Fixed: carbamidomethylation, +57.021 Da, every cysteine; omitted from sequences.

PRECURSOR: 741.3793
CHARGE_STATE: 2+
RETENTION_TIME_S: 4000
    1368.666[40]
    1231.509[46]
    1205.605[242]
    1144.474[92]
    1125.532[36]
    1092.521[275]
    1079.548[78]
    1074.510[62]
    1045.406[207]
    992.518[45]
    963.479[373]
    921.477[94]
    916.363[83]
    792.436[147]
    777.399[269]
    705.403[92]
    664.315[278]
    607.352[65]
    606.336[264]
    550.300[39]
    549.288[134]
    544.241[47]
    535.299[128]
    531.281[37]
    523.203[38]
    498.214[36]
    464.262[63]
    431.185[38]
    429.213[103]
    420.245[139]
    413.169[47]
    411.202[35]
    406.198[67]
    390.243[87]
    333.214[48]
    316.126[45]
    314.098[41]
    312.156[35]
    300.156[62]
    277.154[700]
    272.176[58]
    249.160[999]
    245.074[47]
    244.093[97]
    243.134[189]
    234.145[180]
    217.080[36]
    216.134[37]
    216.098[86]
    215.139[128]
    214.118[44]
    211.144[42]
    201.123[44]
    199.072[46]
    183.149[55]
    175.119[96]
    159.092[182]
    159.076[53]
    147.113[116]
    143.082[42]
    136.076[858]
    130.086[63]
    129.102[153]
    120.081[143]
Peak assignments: nothing assigned
Proposed sequence: no reliable match
Observed mass: 1480.744 Da

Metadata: Recorded for this sample: organism: Metallosphaera javensis and Candidatus Micrarchaeota ARM-1; material: whole cells; treatment: co-culture with symbiont ARM-1. Proteolysis: trypsin. Precursors were fragmented using HCD; instrument: Orbitrap Exploris 480.